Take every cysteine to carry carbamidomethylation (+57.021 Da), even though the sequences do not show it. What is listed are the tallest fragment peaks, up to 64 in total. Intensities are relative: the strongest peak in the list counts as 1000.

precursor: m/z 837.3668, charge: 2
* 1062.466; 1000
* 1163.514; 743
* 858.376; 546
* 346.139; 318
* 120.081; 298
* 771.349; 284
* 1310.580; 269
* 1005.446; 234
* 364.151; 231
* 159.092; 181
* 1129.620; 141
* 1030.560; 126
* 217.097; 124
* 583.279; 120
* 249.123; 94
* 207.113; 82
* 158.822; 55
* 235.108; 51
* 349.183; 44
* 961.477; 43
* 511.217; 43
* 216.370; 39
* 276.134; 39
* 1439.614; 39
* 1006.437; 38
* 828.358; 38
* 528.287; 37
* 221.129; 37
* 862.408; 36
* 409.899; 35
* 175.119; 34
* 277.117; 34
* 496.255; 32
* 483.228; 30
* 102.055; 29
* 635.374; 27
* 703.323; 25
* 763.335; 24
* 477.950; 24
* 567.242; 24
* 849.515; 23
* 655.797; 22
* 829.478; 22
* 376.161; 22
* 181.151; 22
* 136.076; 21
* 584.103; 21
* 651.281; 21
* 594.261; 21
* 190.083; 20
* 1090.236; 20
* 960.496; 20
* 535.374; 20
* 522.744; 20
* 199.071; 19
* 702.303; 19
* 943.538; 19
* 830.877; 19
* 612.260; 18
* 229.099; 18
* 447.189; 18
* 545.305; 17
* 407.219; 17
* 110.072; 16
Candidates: {"FSEFTGFSGMSFSSR": "99%"}
Chemical formula: C75H104N18O24S
Precursor error: -0.1 ppm
Matched intensity: 78%
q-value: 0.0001
From protein: Trafficking kinesin-binding protein 1 (TRAK1, Q9UPV9)
Residues: 553-567
Peaks accounted for:
102.055 → E immonium
120.081 → F immonium
175.119 → y(1)
207.113 → a(2)
217.097 → b(2)-18
221.129 → internal FT-28
235.108 → b(2)
249.123 → internal FT
277.117 → internal EF
346.139 → b(3)-18
349.183 → y(3)
364.151 → b(3)
496.255 → y(4)
511.217 → b(4)
583.279 → y(5)
594.261 → b(5)-18
612.260 → b(5)
651.281 → b(6)-18
655.797 → y(12)(2+)
771.349 → y(7)
828.358 → precursor-18(2+)
858.376 → y(8)
1005.446 → y(9)
1062.466 → y(10)
1163.514 → y(11)
1310.580 → y(12)
1439.614 → y(13)

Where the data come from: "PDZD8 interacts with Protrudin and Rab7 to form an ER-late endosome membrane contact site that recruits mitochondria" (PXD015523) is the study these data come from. Sample organism: Homo sapiens. Conditions of this sample: strain: HCT116; material: cells; treatment: DSP crosslinking; extract: immunoprecipitation, on-bead tryptic digest. Proteolysis was carried out with trypsin. Instrument used: Q Exactive Plus. Multiply charged fragments may be listed at their singly charged m/z, since the data were charge-deconvoluted.